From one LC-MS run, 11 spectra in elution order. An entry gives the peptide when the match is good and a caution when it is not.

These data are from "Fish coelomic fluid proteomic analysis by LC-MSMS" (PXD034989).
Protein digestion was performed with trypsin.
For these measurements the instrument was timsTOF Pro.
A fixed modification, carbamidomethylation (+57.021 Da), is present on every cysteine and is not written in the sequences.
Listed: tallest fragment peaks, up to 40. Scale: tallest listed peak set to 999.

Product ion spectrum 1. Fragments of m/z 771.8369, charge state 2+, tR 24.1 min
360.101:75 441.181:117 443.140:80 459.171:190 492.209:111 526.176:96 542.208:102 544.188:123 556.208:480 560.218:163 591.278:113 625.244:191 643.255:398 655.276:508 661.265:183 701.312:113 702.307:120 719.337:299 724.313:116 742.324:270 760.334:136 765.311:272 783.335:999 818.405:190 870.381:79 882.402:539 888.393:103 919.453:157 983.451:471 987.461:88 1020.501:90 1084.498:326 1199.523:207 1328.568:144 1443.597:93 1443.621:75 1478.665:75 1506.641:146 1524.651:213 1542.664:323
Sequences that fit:
1. VDEDTTVQVDM[Oxidation]M[Oxidation]K | secure
Precursor mass error: +0.2 ppm
Bond coverage: 10 of 12
Annotation: 360.10 = internal DED | 441.18 = y3 | 459.17 = b4 | 492.21 = y4-CH4SO | 542.21 = b5-H2O | 556.21 = y4 | 560.22 = b5 | 591.28 = y5-CH4SO | 643.26 = b6-H2O | 655.28 = y5 | 661.27 = b6 | 719.34 = y6-CH4SO | 742.32 = b7-H2O | 760.33 = b7 | 783.34 = y6 | 818.41 = y7-CH4SO | 870.38 = b8-H2O | 882.40 = y7 | 888.39 = b8 | 919.45 = y8-CH4SO | 983.45 = y8 | 987.46 = b9 | 1020.50 = y9-CH4SO | 1084.50 = y9 | 1199.52 = y10 | 1328.57 = y11 | 1443.60 = y12 | 1542.66 = precursor

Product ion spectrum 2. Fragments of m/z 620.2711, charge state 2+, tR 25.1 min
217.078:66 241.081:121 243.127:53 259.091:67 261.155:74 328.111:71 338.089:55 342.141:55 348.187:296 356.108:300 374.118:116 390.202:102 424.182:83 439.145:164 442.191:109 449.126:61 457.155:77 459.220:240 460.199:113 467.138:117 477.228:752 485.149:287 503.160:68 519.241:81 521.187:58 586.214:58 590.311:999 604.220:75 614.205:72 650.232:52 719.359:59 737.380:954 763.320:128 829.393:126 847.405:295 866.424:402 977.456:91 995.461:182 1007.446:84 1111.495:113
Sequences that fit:
1. EDEEFIESNK | secure
Precursor mass error: -2.1 ppm
Bond coverage: 7 of 9
Annotation: 217.08 = a2 | 241.08 = internal EE-H2O | 259.09 = internal EE | 261.16 = y2 | 348.19 = y3 | 356.11 = b3-H2O | 374.12 = b3 | 390.20 = internal EFI | 459.22 = y4-H2O | 460.20 = y4-NH3 | 477.23 = y4 | 485.15 = b4-H2O | 503.16 = b4 | 519.24 = internal EEFI | 521.19 = internal DEEF | 590.31 = y5 | 650.23 = b5 | 737.38 = y6 | 866.42 = y7 | 977.46 = y8-H2O | 995.46 = y8

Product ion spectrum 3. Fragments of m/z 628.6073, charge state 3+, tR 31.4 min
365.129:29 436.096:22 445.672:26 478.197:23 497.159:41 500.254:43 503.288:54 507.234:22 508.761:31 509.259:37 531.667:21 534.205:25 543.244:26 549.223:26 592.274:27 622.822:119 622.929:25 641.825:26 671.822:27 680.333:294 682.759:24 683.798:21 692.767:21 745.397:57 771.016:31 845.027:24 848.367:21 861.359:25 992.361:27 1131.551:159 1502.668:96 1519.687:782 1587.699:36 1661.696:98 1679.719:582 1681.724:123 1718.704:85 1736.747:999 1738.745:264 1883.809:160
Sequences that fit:
1. FGCCDIDRDNQISQR | uncertain
2. FGCCDLDRDNQISQR | uncertain
The I/L forms fit the peaks equally well.
Annotation, taking the likeliest candidate: 365.13 = b3 | 436.10 = internal CCD | 500.25 = y8-NH3++ | 503.29 = y4 | 507.23 = y12+++ | 508.76 = y8++ | 509.26 = y8++ M+1 | 622.82 = y10++ | 622.93 = precursor-NH3+++ | 671.82 = y11-NH3++ | 680.33 = y11++ | 682.76 = b11-NH3++ | 745.40 = y6 | 1131.55 = y9 | 1502.67 = y12-NH3 | 1519.69 = y12 | 1661.70 = y13-H2O | 1679.72 = y13 | 1736.75 = y14 | 1883.81 = precursor

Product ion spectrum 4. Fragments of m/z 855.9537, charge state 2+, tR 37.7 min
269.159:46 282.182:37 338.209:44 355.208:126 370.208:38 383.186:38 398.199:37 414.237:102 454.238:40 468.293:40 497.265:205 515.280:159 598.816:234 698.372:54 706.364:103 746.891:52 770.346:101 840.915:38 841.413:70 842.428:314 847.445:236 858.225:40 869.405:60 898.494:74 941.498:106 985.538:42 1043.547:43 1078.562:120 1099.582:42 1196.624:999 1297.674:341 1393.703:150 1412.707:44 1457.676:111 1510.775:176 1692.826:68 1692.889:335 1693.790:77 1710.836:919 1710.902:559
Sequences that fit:
1. VTVNTPGGSSTLEIHAK | secure
Precursor mass error: -1.1 ppm
Bond coverage: 9 of 16
Source protein: Uncharacterized protein (LOC109052108, A0A8C1RHT4)
Position in protein: 405-421
Annotation: 282.18 = b3-H2O | 355.21 = y3 | 414.24 = b4 | 468.29 = y4 | 497.27 = b5-H2O | 515.28 = b5 | 598.82 = y12++ | 706.36 = y14++ | 746.89 = y15-H2O++ | 847.45 = precursor-NH3++ | 898.49 = y8 | 985.54 = y9 | 1099.58 = y11 | 1196.62 = y12 | 1297.67 = y13 | 1393.70 = y14-H2O | 1510.78 = y15 | 1710.90 = precursor

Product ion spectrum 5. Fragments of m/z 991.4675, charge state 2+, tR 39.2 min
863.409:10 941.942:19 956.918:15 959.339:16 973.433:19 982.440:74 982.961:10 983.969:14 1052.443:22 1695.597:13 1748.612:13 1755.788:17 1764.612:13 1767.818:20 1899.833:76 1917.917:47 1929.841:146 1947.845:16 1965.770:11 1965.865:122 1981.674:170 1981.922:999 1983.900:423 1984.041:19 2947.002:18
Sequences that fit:
1. VDKEQHVM[Oxidation]FTVFDENK | uncertain
Annotation: 941.94 = y15++ | 982.44 = y8-NH3 | 982.96 = precursor-NH3++ | 1767.82 = y14 | 1981.92 = precursor

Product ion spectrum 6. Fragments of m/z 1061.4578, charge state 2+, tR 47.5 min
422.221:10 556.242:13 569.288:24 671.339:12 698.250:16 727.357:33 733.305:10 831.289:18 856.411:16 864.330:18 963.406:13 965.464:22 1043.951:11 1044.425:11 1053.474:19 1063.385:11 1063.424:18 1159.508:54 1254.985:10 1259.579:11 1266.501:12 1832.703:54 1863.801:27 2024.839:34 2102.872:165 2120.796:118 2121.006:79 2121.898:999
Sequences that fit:
1. SGNLNSCMVTDSEGTFSSTK | probable
Precursor mass error: +0.9 ppm
Bond coverage: 7 of 19
Annotation: 422.22 = y4 | 556.24 = b6-NH3 | 569.29 = y5 | 727.36 = y7 | 856.41 = y8 | 864.33 = b8 | 963.41 = b9 | 1159.51 = y11 | 1266.50 = b12 | 1863.80 = y17 | 2121.90 = precursor

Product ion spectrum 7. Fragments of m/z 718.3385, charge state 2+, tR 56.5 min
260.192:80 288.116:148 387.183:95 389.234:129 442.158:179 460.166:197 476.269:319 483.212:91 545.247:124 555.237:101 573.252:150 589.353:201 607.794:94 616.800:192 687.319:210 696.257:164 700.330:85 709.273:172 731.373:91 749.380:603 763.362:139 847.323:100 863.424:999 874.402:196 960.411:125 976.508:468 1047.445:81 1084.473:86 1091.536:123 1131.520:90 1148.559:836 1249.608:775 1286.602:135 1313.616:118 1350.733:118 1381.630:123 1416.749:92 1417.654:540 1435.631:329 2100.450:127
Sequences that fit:
1. DATGDLNCLSEIK | secure
Precursor mass error: -2.5 ppm
Bond coverage: 9 of 12
Annotation: 288.12 = b3 | 387.18 = internal TGDL | 389.23 = y3 | 442.16 = b5-H2O | 460.17 = b5 | 476.27 = y4 | 555.24 = b6-H2O | 573.25 = b6 | 589.35 = y5 | 616.80 = y11-NH3++ | 731.37 = y6-H2O | 749.38 = y6 | 847.32 = b8 | 863.42 = y7 | 960.41 = b9 | 976.51 = y8 | 1047.45 = b10 | 1091.54 = y9 | 1131.52 = y10-NH3 | 1148.56 = y10 | 1249.61 = y11

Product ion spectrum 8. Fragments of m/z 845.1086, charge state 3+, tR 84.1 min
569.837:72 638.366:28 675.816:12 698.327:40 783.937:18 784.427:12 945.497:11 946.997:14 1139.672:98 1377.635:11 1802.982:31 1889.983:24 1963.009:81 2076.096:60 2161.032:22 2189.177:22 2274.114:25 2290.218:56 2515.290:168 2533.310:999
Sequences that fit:
1. ENTLICHVSGFHPPDITIELLK | probable
Precursor mass error: -0.3 ppm
Bond coverage: 10 of 21
Annotation: 569.84 = y10++ | 638.37 = y11++ | 698.33 = b12++ | 783.94 = y14++ | 1377.64 = b12-H2O | 1802.98 = y16 | 1963.01 = y17 | 2076.10 = y18 | 2161.03 = b19 | 2189.18 = y19 | 2274.11 = b20 | 2290.22 = y20 | 2533.31 = precursor

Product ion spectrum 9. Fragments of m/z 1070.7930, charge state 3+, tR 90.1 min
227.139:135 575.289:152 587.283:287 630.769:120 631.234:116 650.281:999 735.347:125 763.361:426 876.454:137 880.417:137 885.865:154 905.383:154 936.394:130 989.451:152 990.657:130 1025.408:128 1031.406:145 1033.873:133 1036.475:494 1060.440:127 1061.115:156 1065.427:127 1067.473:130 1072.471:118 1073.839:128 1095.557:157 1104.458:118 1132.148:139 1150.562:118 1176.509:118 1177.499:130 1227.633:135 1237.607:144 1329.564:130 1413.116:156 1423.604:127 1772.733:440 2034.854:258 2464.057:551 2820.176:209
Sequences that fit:
1. EFNPVCGTDGVTYSNECMLCLLNMEEK | probable
Precursor mass error: +2.7 ppm
Bond coverage: 12 of 26
Source protein: Serine peptidase inhibitor, Kazal type 2, tandem duplicate 1 (LOC122147391, A0A8C1KL89)
Position in protein: 40-66
Annotation: 575.29 = y9++ | 587.28 = b5 | 650.28 = y5 | 763.36 = y6 | 876.45 = y7 | 885.87 = y14++ | 905.38 = b8 | 1036.48 = y8 | 1067.47 = y17++ | 1176.51 = b11 | 1423.60 = b13-NH3 | 2034.85 = y16 | 2464.06 = y21 | 2820.18 = y24

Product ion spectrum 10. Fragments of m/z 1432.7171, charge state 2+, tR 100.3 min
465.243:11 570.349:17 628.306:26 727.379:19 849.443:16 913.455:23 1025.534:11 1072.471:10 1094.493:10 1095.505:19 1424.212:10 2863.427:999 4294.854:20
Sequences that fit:
1. ITELIDYMDPTTSFVLLNAVYFNGK | probable
Precursor mass error: -5.5 ppm
Bond coverage: 6 of 24
Annotation: 465.24 = y4 | 570.35 = b5 | 628.31 = y5 | 727.38 = y6 | 1025.53 = y9 | 1094.49 = b9 | 1424.21 = precursor-NH3++

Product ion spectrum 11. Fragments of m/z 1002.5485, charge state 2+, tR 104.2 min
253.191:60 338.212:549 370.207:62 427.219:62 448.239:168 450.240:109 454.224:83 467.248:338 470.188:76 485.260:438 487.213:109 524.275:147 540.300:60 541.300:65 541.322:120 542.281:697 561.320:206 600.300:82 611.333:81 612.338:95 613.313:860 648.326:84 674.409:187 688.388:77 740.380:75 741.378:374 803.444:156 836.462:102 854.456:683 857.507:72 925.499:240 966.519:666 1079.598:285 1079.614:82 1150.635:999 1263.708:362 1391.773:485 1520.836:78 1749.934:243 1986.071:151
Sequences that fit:
1. IHPHQQLQLVPTSPPSPK | uncertain
2. IHHPQQLQLVPTSPPSPK | outside chance
These differ by one swap of neighbours.
Annotation, taking the likeliest candidate: 370.21 = internal QQL | 467.25 = b4-H2O | 485.26 = b4 | 612.34 = y6 | 613.31 = b5 | 688.39 = b12-NH3++ | 741.38 = b6 | 836.46 = b7-H2O | 854.46 = b7 | 1150.64 = y11 | 1263.71 = y12 | 1391.77 = y13